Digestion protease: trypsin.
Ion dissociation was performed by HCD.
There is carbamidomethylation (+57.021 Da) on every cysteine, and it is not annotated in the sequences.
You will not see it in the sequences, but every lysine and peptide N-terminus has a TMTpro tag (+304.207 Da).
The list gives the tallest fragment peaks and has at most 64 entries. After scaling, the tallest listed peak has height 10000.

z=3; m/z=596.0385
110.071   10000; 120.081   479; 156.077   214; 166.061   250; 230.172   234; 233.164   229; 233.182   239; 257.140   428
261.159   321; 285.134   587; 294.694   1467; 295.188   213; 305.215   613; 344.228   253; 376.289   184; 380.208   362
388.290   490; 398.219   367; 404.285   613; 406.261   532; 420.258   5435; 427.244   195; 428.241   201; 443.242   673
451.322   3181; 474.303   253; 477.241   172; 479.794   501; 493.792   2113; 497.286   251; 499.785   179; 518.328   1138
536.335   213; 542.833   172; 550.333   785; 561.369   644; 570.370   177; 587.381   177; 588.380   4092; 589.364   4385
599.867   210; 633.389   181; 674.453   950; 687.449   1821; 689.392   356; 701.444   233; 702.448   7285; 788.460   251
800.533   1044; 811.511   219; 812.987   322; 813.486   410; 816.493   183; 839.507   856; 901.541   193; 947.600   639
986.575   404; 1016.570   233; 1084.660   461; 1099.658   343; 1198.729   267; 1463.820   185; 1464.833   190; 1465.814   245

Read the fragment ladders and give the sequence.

Precursor m/z 596.0385, charge 3+, neutral mass 1785.094 Da.

The y ions, taken from the C-terminus, build up from water plus a proton (19.018):
y1 451.322: +432.304 = K(+304.21)
y2 588.380: +137.058 = H
y3 687.449: +99.069 = V
y4 800.533: +113.084 = L/I
y5 947.600: +147.067 = F
y6 1084.660: +137.060 = H
Last y -> MH+ (whole peptide): 701.44 = a gap (residues unknown)

b ladder (N-terminus first), start = proton (1.007):
b1 404.285: +403.278 = V with the terminal +304.21
b2 518.328: +114.043 = N
b3 589.364: +71.036 = A
b4 702.448: +113.084 = L/I
b5 839.507: +137.059 = H
b6 986.575: +147.068 = F
b7 1099.658: +113.083 = L/I
b8 1198.729: +99.071 = V
From the final b ion to the whole peptide (MH+ minus water): 569.36 = perhaps H + K(+304.21) (order unknown)

Peptide: VNAIHFLVHK | calculated mass: 1785.091 Da. The masses do not tell L from I, so that choice is not read from the ladders.

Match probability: 99%
Peak identities: 451.322 -> y1 | 588.380 -> y2 | 294.694 -> y2(2+) | 687.449 -> y3 | 344.228 -> y3(2+) | 800.533 -> y4 | 947.600 -> y5 | 474.303 -> y5(2+) | 1084.660 -> y6 | 542.833 -> y6(2+) | 404.285 -> b1 | 518.328 -> b2 | 589.364 -> b3 | 702.448 -> b4 | 839.507 -> b5 | 420.258 -> b5(2+) | 986.575 -> b6 | 493.792 -> b6(2+) | 1099.658 -> b7 | 550.333 -> b7(2+) | 1198.729 -> b8 | 599.867 -> b8(2+) | 570.370 -> y2-H2O | 376.289 -> a1 | 561.369 -> a3 | 674.453 -> a4 | 811.511 -> a5 | 233.164 -> FL-CO internal | 257.140 -> HF-CO internal | 261.159 -> FL internal | 285.134 -> HF internal | 398.219 -> IHF internal | 497.286 -> HFLV internal | 110.071 -> Imm-H | 120.081 -> Imm-F | 305.215 -> tag ion